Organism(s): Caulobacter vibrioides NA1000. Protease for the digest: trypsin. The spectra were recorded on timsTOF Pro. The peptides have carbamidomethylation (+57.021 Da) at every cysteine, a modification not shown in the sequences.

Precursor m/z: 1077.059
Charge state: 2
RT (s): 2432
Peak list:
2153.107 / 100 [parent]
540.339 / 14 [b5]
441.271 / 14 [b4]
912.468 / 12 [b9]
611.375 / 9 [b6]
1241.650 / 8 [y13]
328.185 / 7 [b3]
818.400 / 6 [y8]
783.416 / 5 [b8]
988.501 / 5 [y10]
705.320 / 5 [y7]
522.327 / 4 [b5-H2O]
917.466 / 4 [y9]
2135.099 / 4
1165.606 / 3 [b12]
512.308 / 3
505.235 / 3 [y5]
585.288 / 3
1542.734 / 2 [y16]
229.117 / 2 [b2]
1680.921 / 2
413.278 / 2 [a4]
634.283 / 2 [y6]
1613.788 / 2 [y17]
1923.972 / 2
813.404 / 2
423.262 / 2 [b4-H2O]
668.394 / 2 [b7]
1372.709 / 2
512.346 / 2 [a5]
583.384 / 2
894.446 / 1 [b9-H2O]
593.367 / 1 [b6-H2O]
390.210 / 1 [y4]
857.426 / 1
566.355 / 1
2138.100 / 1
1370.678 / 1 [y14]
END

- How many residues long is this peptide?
  It contains 22 residues.

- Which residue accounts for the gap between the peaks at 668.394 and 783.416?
  The observed gap, 115.022, agrees with the residue mass of aspartate (D), 115.027.

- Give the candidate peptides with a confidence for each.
  EVVLVAGDEPGVAVLAEDSGAR
Chance of being right: 0.99
Other possibilities: none close

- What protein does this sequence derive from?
  Glycosyltransferase involved in cell wall biogenesis (CCNA_01392, A0A0H3C6E9), residues 33 to 54.